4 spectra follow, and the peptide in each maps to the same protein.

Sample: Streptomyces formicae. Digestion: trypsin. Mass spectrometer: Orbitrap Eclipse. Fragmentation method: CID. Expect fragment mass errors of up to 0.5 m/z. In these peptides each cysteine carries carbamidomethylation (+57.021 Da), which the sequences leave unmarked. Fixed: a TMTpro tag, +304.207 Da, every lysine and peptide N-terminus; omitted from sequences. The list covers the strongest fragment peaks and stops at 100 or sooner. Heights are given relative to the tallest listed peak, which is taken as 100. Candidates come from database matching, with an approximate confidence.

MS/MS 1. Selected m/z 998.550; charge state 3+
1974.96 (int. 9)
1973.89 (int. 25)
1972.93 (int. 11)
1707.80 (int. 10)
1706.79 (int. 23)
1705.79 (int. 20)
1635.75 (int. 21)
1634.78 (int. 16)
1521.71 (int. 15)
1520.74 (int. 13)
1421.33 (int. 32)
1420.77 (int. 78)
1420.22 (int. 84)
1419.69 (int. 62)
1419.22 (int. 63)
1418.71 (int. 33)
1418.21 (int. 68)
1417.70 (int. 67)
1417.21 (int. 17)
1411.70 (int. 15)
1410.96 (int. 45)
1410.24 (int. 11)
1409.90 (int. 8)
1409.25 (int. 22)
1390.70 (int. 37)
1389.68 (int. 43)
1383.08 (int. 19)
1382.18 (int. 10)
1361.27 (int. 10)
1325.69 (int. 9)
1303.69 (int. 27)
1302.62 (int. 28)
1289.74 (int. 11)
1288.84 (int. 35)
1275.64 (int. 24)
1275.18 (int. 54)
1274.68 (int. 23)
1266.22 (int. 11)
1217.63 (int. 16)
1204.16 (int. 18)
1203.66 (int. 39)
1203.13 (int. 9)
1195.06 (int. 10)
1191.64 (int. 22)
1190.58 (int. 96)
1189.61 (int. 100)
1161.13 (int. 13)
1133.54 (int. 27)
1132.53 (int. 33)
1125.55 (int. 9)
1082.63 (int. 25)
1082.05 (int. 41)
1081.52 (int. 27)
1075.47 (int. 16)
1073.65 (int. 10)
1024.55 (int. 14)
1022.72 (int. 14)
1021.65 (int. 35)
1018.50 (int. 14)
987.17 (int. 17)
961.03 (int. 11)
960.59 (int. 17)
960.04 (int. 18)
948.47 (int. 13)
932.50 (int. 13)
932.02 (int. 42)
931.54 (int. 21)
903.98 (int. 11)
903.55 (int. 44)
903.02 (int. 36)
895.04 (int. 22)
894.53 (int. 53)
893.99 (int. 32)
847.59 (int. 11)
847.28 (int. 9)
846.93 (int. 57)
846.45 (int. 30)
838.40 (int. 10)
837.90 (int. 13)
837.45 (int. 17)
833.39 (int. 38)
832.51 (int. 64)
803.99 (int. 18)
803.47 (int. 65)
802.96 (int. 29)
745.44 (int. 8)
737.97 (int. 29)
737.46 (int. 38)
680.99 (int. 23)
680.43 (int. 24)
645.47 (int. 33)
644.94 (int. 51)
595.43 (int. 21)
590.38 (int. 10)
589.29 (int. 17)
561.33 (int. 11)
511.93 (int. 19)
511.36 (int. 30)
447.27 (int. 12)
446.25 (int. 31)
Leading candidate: NAVKPAVANMSLGGGADSALDTAVR
ID confidence: high, 99%
Matched peaks: 446.25 y4; 447.27 y4 M+1; 511.36 b4++; 561.33 y5; 589.29 b3; 595.43 y13++ or b6++; 644.94 b7++; 680.43 b8++; 737.46 b9++; 745.44 y7; 803.47 b10++; 832.51 y8; 833.39 y8 M+1; 846.45 b11++; 903.02 y19++ or b12++; 932.02 b13++; 960.04 b14++; 987.17 y21++; 1018.50 y10; 1021.65 b4; 1022.72 b4 M+1; 1075.47 y11; 1082.05 b17++; 1132.53 y12; 1133.54 y12 M+1; 1161.13 b19++; 1189.61 y13; 1203.13 y22++; 1275.18 b21++; 1288.84 b7; 1289.74 b7 M+1; 1302.62 y14; 1303.69 y14 M+1; 1325.69 b22++; 1389.68 y15; 1390.70 y15 M+1; 1520.74 y16; 1521.71 y16 M+1; 1634.78 y17; 1705.79 y18; 1706.79 y18 M+1; 1972.93 y21

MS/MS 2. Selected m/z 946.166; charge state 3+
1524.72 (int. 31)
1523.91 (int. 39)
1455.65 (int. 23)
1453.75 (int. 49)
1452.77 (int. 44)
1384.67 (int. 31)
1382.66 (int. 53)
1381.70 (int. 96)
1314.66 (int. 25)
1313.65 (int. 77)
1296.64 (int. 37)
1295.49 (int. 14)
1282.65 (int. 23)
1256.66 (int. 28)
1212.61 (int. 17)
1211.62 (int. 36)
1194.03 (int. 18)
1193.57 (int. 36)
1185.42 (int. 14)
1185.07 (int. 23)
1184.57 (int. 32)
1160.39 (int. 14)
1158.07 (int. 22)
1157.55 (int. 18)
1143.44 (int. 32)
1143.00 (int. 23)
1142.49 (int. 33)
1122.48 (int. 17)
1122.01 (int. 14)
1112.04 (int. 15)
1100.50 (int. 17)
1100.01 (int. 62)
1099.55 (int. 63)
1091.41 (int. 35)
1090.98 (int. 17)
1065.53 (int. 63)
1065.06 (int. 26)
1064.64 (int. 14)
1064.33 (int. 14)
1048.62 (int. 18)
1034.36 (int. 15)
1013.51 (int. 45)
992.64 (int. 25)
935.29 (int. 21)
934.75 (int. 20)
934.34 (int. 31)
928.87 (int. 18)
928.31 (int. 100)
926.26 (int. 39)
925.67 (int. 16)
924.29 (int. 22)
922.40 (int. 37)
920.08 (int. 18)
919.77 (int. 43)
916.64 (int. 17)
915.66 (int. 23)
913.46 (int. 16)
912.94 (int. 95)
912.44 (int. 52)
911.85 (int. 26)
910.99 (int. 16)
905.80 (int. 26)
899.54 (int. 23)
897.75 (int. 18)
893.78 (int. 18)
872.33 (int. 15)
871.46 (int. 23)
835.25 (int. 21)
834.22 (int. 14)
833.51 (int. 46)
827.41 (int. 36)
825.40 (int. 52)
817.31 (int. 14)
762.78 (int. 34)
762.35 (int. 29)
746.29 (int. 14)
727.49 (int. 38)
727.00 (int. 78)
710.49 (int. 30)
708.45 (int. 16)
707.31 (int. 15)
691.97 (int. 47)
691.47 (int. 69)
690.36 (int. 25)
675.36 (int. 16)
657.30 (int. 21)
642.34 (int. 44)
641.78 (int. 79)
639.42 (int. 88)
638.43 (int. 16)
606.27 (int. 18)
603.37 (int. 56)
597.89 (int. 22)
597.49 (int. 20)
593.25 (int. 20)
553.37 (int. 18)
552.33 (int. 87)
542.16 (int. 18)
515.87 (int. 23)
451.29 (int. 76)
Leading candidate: NSIASGITYAVAAGNESTDASTK
ID confidence: high, 99%
Matched peaks: 451.29 y1; 552.33 y2; 553.37 y2 M+1; 639.42 y3; 657.30 y10++; 690.36 b4; 691.47 b11++; 710.49 y4; 727.00 b12++; 762.78 b13++; 825.40 y5; 912.94 b16++; 1013.51 y7; 1048.62 b8; 1099.55 b20++; 1142.49 y8; 1143.00 b21++; 1184.57 b22-H2O++; 1193.57 b22++; 1211.62 b9; 1212.61 b9 M+1; 1256.66 y9; 1282.65 b10; 1313.65 y10; 1314.66 y10 M+1; 1381.70 b11; 1382.66 b11 M+1; 1384.67 y11; 1452.77 b12; 1453.75 b12 M+1; 1455.65 y12; 1523.91 b13; 1524.72 b13 M+1

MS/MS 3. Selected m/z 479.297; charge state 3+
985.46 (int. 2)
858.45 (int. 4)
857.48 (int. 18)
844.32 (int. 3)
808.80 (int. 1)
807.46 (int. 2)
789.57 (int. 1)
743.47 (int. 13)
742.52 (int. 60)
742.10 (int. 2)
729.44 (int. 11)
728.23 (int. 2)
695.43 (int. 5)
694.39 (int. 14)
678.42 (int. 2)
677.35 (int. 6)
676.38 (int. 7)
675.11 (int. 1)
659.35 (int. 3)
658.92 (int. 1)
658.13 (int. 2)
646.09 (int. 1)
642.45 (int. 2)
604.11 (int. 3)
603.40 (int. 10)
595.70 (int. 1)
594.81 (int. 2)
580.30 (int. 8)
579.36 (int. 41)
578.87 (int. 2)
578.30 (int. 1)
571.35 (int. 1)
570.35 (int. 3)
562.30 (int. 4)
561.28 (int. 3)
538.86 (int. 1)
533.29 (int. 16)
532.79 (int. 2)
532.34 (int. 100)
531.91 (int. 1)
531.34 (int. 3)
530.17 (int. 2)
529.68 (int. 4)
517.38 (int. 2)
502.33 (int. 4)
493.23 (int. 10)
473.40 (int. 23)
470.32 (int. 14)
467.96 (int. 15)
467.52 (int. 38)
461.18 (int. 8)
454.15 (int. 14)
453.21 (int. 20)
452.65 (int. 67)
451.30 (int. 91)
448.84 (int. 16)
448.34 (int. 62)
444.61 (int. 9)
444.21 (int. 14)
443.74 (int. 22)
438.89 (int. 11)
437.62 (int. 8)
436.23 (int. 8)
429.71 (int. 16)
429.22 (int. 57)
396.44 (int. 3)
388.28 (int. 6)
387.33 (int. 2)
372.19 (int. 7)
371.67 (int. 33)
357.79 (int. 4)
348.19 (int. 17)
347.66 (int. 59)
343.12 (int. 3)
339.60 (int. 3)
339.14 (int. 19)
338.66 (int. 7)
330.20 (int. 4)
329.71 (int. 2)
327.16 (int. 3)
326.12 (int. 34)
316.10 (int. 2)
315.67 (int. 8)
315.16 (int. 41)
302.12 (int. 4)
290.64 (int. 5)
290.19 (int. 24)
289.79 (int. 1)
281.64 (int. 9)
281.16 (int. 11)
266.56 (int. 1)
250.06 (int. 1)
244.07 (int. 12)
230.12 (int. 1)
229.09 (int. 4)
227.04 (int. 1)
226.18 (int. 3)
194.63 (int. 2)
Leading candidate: NLPLDQK
ID confidence: high, 99%
Matched peaks: 226.18 y1++; 290.19 y2++; 315.16 b3++; 347.66 y3++; 371.67 b4++; 429.22 b5++; 443.74 y5-H2O++; 451.30 y1; 452.65 y5++; 473.40 parent-H2O+++; 493.23 b6++; 532.34 b2; 562.30 y2-NH3; 579.36 y2; 580.30 y2 M+1; 676.38 y3-H2O; 694.39 y3; 695.43 y3 M+1; 742.52 b4; 743.47 b4 M+1; 807.46 y4; 857.48 b5; 858.45 b5 M+1

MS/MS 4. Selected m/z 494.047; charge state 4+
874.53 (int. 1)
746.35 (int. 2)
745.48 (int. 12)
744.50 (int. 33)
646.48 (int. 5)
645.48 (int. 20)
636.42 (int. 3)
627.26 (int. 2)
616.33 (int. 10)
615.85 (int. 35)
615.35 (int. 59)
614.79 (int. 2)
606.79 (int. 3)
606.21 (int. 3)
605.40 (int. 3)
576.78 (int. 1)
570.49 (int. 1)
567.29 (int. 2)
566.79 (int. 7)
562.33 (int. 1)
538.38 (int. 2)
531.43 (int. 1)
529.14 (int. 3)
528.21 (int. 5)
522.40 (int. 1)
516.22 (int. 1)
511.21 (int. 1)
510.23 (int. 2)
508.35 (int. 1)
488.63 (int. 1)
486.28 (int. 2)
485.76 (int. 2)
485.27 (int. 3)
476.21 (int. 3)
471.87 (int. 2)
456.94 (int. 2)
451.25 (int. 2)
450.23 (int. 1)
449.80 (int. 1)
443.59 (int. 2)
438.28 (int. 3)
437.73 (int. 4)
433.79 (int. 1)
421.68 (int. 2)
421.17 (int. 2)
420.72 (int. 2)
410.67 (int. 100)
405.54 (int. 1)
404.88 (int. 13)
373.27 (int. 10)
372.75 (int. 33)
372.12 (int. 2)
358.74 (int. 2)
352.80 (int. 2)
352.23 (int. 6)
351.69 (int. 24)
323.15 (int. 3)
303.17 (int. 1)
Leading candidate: LLNVPGGTTNPPGK
ID confidence: high, 99%
Matched peaks: 351.69 y4++; 372.75 b4++; 451.25 y1; 538.38 y8++; 566.79 y9++; 605.40 y3; 615.35 y10++; 636.42 b10++; 645.48 b3; 646.48 b3 M+1; 744.50 b4; 745.48 b4 M+1

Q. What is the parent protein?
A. Alkaline serine exoprotease A (KY5_5185, A0A291QFG7).

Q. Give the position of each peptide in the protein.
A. NLPLDQK (142-148), NAVKPAVANMSLGGGADSALDTAVR (246-270), NSIASGITYAVAAGNESTDASTK (271-293), LLNVPGGTTNPPGK (399-412).

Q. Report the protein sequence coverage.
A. 69 of 524 residues, which is 13%.